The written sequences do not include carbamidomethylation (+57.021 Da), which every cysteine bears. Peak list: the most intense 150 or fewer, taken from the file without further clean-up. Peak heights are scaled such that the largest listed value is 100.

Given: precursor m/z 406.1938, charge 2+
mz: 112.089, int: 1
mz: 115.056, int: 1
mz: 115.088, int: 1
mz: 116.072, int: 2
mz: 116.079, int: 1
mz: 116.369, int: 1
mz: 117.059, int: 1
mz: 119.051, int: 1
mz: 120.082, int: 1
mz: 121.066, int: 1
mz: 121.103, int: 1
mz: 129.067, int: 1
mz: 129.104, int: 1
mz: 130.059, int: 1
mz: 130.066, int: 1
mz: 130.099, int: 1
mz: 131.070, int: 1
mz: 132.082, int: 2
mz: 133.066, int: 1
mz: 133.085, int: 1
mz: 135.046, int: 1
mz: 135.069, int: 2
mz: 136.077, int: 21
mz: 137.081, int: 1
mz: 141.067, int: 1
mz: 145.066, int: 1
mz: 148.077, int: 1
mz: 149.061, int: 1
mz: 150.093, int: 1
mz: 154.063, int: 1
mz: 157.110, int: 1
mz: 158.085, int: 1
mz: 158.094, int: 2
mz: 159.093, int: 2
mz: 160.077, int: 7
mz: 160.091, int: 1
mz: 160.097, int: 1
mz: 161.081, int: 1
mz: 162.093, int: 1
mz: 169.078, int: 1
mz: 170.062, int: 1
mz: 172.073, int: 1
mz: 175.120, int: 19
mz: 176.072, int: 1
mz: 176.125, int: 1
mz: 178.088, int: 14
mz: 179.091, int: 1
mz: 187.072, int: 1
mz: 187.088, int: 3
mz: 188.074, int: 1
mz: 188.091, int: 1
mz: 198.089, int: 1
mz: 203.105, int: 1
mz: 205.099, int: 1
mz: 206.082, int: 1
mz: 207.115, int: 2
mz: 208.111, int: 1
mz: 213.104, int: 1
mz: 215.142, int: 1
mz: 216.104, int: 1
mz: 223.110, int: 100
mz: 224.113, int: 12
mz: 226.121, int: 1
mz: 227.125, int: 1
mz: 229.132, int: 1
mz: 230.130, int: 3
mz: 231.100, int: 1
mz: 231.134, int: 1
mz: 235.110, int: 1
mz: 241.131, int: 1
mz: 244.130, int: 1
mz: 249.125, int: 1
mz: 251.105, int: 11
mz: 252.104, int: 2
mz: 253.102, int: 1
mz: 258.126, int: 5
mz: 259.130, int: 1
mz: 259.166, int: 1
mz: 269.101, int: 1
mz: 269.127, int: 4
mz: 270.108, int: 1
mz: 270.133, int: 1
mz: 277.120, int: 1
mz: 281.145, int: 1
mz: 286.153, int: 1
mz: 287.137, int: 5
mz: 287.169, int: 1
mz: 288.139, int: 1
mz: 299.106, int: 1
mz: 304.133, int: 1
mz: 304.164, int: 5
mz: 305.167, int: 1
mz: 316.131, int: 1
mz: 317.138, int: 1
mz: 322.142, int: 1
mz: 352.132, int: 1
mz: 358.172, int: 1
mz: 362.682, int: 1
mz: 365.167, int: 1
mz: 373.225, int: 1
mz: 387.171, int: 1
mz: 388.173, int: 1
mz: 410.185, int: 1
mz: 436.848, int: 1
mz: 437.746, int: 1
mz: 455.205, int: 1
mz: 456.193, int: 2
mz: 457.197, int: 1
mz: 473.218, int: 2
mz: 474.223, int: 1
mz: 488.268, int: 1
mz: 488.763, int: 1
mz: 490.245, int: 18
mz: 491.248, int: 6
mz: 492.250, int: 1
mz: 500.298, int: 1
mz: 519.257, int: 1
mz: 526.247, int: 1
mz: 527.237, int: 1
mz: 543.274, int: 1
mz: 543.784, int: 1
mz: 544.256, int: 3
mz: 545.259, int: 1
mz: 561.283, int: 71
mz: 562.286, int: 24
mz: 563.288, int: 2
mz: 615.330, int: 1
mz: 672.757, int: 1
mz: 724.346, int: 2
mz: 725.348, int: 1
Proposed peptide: SYAWER (high, 99%)
Bonds covered: 5 of 5
Protein match: 3-hydroxyanthranilate 3,4-dioxygenase (HAAO, P46952)
Species: Homo sapiens
Neutral mass: 810.373 Da
Residues whose order the peaks leave open: none
Assignments: immonium R-NH3 at 112.09; immonium Y at 136.08; immonium Y isotope at 137.08; y1-H2O+ at 157.11; y1-NH3+ at 158.09; immonium W at 159.09; immonium W isotope at 160.10; y1+ at 175.12; y1+ isotope at 176.13; YA-CO internal at 207.12; a2+ at 223.11; a2+ isotope at 224.11; AW-CO internal at 230.13; AW-CO internal isotope at 231.13; YA internal at 235.11; b2+ at 251.11; AW internal at 258.13; AW internal isotope at 259.13; y4++ at 281.15; y2-H2O+ at 286.15; y2-NH3+ at 287.14; WE-CO internal at 288.14; b3-H2O+ at 304.13; y2+ at 304.16; y2+ isotope at 305.17; WE internal at 316.13; b3+ at 322.14; AWE internal at 387.17; AWE internal isotope at 388.17; y3-NH3+ at 473.22; y3-NH3+ isotope at 474.22; y3+ at 490.25; y3+ isotope at 491.25; y3+ 2nd isotope at 492.25; y4-H2O+ at 543.27; y4-NH3+ at 544.26; y4-NH3+ isotope at 545.26; y4+ at 561.28; y4+ isotope at 562.29; y4+ 2nd isotope at 563.29; y5+ at 724.35; y5+ isotope at 725.35

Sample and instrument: The sample material stems from Homo sapiens. Method used for fragmentation: HCD.